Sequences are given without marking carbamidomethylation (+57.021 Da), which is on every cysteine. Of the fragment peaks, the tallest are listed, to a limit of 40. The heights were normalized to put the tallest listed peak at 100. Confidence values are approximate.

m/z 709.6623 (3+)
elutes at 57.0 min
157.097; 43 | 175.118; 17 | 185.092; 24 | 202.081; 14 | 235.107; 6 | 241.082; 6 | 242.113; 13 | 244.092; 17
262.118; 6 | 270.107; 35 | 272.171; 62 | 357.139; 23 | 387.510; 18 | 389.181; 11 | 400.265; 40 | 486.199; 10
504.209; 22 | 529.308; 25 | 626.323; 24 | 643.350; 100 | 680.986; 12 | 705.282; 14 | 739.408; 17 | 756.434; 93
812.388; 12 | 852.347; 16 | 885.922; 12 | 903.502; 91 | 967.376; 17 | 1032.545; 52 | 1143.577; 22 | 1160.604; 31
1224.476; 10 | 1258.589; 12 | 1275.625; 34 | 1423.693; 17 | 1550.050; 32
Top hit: SPGDFSNFDQEFLNEKPR
Confidence in the match: very high
PTMs: none | Elemental formula: C94H135N25O32 | Theoretical neutral mass: 2125.9705 Da | Backbone bonds with an ion: 15 of 17 | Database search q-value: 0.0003 | Stretches of unproven order: S1-P2, S6-N7
Fragment annotation: a2+ 157.097 | y1+ 175.118 | b2+ 185.092 | int SN 202.081 | int FS 235.107 | b3+ 242.113 | int DQ 244.092 | int NF 262.118 | int PGD 270.107 | y2+ 272.171 | b4+ 357.139 | y3+ 400.265 | b5-H2O+ 486.199 | b5+ 504.209 | y4+ 529.308 | y5-NH3+ 626.323 | y5+ 643.350 | b7+ 705.282 | y6-NH3+ 739.408 | y6+ 756.434 | y13++ 812.388 | b8+ 852.347 | y14++ 885.922 | y7+ 903.502 | b9+ 967.376 | y8+ 1032.545 | y9-NH3+ 1143.577 | y9+ 1160.604 | b11+ 1224.476 | y10+ 1275.625

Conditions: Sample source (organism): Bos taurus. The sample: strain: TBL20 (BL20 infected with Theileria annulata Hissar); material: extracellular vesicles from culture supernatant; treatment: Theileria annulata infection; time: 12 hours conditioning; medium: RPMI with 20% EV-depleted fetal calf serum; extract: ultracentrifugation EV pellet, tryptic digest. Digested with trypsin. Which instrument? Q Exactive.